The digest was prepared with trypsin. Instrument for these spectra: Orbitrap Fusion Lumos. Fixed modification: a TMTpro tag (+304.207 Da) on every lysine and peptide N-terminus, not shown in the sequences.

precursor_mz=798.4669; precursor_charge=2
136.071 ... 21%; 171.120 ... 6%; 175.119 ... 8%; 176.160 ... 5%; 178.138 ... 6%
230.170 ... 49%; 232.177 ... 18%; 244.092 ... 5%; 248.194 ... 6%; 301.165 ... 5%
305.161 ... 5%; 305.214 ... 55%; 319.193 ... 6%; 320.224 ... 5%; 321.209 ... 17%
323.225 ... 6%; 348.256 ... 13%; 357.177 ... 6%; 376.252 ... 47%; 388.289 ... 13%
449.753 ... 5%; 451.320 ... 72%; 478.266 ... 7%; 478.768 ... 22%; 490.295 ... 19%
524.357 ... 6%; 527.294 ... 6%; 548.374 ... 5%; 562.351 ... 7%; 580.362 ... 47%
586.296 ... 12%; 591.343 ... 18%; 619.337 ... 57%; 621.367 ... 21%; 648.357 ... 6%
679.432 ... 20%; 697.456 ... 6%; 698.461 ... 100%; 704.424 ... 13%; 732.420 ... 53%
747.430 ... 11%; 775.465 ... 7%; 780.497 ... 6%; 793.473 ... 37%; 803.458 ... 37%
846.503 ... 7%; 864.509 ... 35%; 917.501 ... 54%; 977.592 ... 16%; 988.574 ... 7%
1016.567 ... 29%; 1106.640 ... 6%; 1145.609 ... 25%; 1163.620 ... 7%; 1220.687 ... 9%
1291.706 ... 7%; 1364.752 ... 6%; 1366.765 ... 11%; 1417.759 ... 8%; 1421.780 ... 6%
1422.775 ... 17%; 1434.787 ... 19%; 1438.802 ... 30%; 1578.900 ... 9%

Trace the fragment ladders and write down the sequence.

The precursor at m/z 798.4669 with charge 2+ has a neutral mass of 1594.919 Da.

The y ladder begins at 19.018 (water plus a proton) and is read from the C-terminus:
y1 451.320: +432.302 = K(+304.21)
y2 580.362: +129.042 = E
y3 679.432: +99.070 = V
y4 793.473: +114.041 = N
y5 864.509: +71.036 = A
y6 977.592: +113.083 = L/I
y7 1106.640: +129.048 = E
y8 1220.687: +114.047 = N
Going from the last y ion to the whole peptide (MH+): 375.24 = A with the terminal +304.21

Beginning at a proton (1.007), read the b ions from the N-terminus:
b1 376.252: +375.245 = A with the terminal +304.21
b2 490.295: +114.043 = N
b3 619.337: +129.042 = E
b4 732.420: +113.083 = L/I
b5 803.458: +71.038 = A
b6 917.501: +114.043 = N
b7 1016.567: +99.066 = V
b8 1145.609: +129.042 = E
Remaining mass between the last b ion and MH+ - H2O: 432.31 = K(+304.21)

With a calculated mass of 1594.918 Da, ANELANVEK is the matched peptide. Caveat: nothing in these steps tells L from I.

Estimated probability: 99%
Peaks accounted for: 451.320 -> y1, 619.337 -> b3, 305.214 -> cleaved tag, 917.501 -> b6, 732.420 -> b4, 376.252 -> b1, 580.362 -> y2, 793.473 -> y4, 803.458 -> b5, 864.509 -> y5, 1016.567 -> b7, 1145.609 -> b8, 679.432 -> y3, 490.295 -> b2, 591.343 -> a3, 977.592 -> y6, 348.256 -> a1, 704.424 -> a4, 1220.687 -> y8, 562.351 -> y2-H2O, 846.503 -> y5-H2O, 775.465 -> y4-H2O, 988.574 -> a7, 357.177 -> int. NEL, 1106.640 -> y7, 244.092 -> int. NE